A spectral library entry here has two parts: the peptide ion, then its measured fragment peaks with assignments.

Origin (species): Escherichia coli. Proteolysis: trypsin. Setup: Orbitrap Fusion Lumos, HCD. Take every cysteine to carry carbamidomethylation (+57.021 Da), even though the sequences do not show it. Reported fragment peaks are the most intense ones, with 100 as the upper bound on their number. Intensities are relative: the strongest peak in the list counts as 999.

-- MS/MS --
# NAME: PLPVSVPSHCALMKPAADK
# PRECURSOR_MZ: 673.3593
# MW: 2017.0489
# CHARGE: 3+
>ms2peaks
157.13 : 17
169.13 : 85 (int. PV-CO)
178.29 : 62
183.15 : 312 (a(2))
197.13 : 57 (int. PV)
211.14 : 231 (b(2))
242.19 : 17
266.15 : 25 (int. PVS-H2O)
284.16 : 39 (int. PVS)
308.20 : 13 (b(3))
337.22 : 11
355.24 : 19
365.22 : 48
383.23 : 27 (int. PVSV)
407.27 : 16 (b(4))
501.27 : 62 (y(5))
597.31 : 18
603.31 : 759 (y(17)³⁺)
603.65 : 999 (y(17)³⁺+i)
621.31 : 17 (y(11)²⁺)
629.36 : 20 (y(6))
641.01 : 37 (y(18)³⁺)
664.83 : 10 (y(12)²⁺)
665.33 : 11 (y(12)²⁺+i)
667.37 : 12
667.71 : 17
704.35 : 10 (y(13)-H2O²⁺)
704.85 : 11 (y(13)-H2O²⁺+i)
713.36 : 263 (y(13)²⁺)
760.41 : 19 (y(7))
762.89 : 39 (y(14)²⁺)
763.39 : 47 (y(14)²⁺+i)
769.43 : 11
806.41 : 223 (y(15)²⁺)
811.73 : 11
830.09 : 14
831.41 : 24
831.91 : 31
840.42 : 10
840.92 : 13
855.94 : 71 (y(16)²⁺)
873.49 : 14 (y(8))
895.46 : 21 (y(17)-H2O²⁺)
895.96 : 26 (y(17)-H2O²⁺+i)
900.49 : 10
904.47 : 793 (y(17)²⁺)
921.99 : 11
925.44 : 12
944.53 : 20 (y(9))
961.51 : 16
1104.56 : 26 (y(10))
1179.57 : 12
1307.66 : 24
1425.70 : 63 (y(13))
Certainty: firm, 99%